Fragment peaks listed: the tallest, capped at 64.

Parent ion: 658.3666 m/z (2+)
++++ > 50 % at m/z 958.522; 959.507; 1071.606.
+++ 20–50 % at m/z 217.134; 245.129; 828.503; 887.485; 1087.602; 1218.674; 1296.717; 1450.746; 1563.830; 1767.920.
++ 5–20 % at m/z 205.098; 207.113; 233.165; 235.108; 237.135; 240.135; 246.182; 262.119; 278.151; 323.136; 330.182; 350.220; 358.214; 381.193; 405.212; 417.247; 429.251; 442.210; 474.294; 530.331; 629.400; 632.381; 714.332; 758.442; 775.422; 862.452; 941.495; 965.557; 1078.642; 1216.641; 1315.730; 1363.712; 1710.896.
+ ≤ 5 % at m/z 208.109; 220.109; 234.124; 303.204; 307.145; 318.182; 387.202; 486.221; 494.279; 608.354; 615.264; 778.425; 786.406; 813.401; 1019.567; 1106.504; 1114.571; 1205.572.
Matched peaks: 246.182 [y2]; 303.204 [y3]; 417.247 [y4]; 530.331 [y5]; 629.400 [y6]; 758.442 [y7]; 887.485 [y8]; 958.522 [y9]; 1071.606 [y10]; 1218.674 [y11]; 245.129 [b2]; 358.214 [b3]; 429.251 [b4]; 786.406 [b7]; 941.495 [y9-NH3]; 217.134 [a2]; 1315.730 [parent]
Candidates, best first:
1. PFLAEEVLNGVK (99%)
Modified residues: none
Elemental formula: C61H98N14O18
Precursor error: +0.2 ppm
Share of listed intensity explained: 40%
Bond coverage: 10 of 11
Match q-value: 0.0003
From protein: Pyrroline-5-carboxylate reductase (PRO3, P32263)
Location: 92-103
Residues the ladder does not order: V11-K12

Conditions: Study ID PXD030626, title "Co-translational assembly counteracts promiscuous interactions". The biological source of the sample is Saccharomyces cerevisiae. Conditions of this sample: material: affinity pull-down eluate. The protein sample was treated with trypsin for digestion. Spectra were acquired on Orbitrap Fusion Lumos. Where isotope peaks gave a fragment's charge, it was converted to its singly charged m/z.